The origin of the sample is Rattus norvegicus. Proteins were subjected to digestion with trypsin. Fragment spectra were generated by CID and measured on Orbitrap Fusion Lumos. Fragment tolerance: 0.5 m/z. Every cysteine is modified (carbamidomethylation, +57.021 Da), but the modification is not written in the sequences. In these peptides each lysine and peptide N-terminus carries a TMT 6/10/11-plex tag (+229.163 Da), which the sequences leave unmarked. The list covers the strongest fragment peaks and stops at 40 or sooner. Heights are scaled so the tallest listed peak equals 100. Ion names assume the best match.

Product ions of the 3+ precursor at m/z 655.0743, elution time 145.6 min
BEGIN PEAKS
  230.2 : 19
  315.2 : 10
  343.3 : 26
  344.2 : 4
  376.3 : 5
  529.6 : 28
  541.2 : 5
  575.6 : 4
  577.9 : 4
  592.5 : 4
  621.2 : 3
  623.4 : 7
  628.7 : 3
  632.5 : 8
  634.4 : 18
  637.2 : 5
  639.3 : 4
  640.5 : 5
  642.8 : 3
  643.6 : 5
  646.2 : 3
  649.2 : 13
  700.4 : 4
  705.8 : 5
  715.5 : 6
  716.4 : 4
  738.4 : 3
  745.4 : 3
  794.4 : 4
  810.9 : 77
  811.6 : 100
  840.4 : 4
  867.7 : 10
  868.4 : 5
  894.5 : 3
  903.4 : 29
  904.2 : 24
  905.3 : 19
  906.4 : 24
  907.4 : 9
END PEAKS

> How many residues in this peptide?
It has 12 residues.

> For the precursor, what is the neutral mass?
1962.201 Da; that is (m/z − 1.00728) times 3.

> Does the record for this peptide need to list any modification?
Negative.

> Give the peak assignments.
{"y1 +K": 376.3, "y7": 906.4, "y8++ +K": 632.5, "y11++ +PLF": 810.9, "b1 +L": 343.3, "b5++": 529.6, "b6++ +P": 577.9, "b11++": 794.4, "y4-NH3": 634.4, "a1": 315.2, "precursor-H2O+++": 649.2, "y7 isotope": 907.4}

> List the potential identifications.
LPLFKPSASTSK, probability 0.99

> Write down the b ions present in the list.
b1, b5, b6 and b11.

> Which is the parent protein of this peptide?
Electrogenic aspartate/glutamate antiporter SLC25A13, mitochondrial (Slc25a13, F1LZW6), residues 659 to 670.

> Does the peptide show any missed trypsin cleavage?
None were missed.

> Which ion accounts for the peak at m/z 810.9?
The peak at m/z 810.9 belongs to y11++, i.e. the last 11 residues (PLFKPSASTSK), charge 2+.